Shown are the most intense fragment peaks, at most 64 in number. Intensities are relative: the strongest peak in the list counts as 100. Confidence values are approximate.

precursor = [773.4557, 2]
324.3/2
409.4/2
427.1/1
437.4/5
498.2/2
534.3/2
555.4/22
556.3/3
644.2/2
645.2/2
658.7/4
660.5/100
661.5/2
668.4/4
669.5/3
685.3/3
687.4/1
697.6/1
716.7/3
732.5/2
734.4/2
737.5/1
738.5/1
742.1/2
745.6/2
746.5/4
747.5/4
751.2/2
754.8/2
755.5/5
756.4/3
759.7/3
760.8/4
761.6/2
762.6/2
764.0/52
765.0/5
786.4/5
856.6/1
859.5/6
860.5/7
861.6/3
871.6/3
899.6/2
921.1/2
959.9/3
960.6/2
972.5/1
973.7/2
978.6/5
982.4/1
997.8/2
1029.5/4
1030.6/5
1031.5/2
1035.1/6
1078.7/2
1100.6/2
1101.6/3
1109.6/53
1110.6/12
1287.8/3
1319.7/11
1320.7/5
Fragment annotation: y5 = 685.3 | y6 = 786.4 | y7 = 899.6 | y9 = 1109.6 | y9 2+ = 555.4 | y11 = 1319.7 | y11 2+ = 660.5 | b3 = 324.3 | b4 = 437.4 | b8 = 861.6 | y5-NH3 = 668.4 | precursor-H2O 2+ = 764.0 | y9 13C = 1110.6 | y11 13C = 1320.7
Possible identities:
1) LLPIPLITFEAYR [95%]
Theoretical neutral mass: 1544.8967 Da; Mass error: +0.1 ppm; Cleavages seen: 6 of 12; Observed mass: 1544.897 Da; Order not shown by the fragments: P5-L6, F9-R13

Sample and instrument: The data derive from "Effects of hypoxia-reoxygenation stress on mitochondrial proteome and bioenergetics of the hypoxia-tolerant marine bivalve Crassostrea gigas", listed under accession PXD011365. Organism: Magallana gigas. The sample: material: gill mitochondria; extract: phosphoprotein-enriched mitochondrial proteins. For digestion, trypsin was used. MS2 resolution: low (0.5 m/z tolerance).